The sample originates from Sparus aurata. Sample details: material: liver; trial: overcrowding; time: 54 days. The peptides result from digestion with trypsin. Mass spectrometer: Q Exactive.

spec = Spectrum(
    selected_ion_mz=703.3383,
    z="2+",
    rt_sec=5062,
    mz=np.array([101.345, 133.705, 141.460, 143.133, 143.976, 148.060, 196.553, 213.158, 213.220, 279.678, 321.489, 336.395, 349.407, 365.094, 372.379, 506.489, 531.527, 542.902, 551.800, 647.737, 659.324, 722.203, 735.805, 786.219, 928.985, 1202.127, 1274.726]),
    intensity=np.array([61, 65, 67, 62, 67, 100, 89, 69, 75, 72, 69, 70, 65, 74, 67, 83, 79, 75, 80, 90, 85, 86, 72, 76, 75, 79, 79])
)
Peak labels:
| m/z | ion |
|---|---|
| 148.06 | y1 |
| 213.16 | b2 |
Peptide: IVSAQSLSEDDIE
Match probability: 0.60